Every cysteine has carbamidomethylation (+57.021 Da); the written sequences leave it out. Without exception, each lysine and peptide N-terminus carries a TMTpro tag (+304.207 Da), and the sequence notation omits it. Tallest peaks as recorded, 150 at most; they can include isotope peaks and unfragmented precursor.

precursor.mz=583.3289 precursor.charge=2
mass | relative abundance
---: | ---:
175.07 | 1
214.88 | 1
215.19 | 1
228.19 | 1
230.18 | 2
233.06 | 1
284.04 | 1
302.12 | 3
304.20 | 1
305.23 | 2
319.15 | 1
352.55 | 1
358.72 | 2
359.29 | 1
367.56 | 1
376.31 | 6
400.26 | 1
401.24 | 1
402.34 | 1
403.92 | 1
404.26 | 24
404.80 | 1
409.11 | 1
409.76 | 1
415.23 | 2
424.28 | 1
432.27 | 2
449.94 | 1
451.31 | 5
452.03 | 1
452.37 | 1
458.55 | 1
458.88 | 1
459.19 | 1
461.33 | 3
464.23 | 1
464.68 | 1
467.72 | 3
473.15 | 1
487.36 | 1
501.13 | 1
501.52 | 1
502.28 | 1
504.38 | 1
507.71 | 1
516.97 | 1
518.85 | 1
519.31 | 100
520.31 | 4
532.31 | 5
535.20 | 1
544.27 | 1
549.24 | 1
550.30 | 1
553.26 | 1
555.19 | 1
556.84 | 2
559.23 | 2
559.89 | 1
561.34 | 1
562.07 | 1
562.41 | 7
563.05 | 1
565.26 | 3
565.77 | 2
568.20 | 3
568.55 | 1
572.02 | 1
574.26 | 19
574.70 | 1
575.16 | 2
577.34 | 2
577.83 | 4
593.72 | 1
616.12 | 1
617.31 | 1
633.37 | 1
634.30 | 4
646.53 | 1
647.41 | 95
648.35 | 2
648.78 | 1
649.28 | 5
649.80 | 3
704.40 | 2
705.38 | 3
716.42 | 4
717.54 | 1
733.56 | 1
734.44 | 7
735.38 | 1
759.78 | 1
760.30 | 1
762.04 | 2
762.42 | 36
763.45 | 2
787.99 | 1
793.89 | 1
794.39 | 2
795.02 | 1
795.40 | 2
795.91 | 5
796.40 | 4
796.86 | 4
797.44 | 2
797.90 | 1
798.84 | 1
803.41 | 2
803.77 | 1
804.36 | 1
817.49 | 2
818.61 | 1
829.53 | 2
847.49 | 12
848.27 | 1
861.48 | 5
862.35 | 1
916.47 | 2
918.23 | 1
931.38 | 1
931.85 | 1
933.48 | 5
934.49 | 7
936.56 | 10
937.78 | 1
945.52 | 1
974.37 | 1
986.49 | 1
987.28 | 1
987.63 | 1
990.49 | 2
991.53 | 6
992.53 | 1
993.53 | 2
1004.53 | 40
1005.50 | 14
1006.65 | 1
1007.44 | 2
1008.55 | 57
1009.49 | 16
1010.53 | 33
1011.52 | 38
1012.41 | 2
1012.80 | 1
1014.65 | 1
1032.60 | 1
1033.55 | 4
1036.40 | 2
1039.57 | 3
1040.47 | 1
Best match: VGADSLSGR 99%
Formula: C42[13C]7H85N13[15N]2O17 | Calculated monoisotopic mass: 1164.6423 Da | Intensity explained: 47% | Cleavages seen: 8 of 8 | Protein match: DUF4097 domain-containing protein (KY5_2565, A0A291Q7X3) | Species: Streptomyces formicae
Explained peaks:
519.31	y5
647.41	b4
762.42	y8
404.26	b1
574.26	parent-H2O^2
847.49	b6
934.49	b7
734.44	b5
991.53	b8
376.31	a1
532.31	b3
716.42	b5-H2O
520.31	y5 iso1
634.30	y6
705.38	y7
302.12	y3-NH3
461.33	b2
648.35	b4 iso1
763.45	y8 iso1
992.53	b8 iso1
735.38	b5 iso1
717.54	b5-H2O iso1

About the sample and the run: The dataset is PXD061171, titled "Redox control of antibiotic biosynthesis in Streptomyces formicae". In terms of species, the sample is from Streptomyces formicae. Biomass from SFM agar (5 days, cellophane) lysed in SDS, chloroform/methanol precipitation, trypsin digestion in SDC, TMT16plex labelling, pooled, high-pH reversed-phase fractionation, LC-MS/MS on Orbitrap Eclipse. The proteins underwent trypsin digestion. Fragmentation: CID; instrument: Orbitrap Eclipse. Low-resolution MS/MS; allow 0.5 m/z on fragment masses.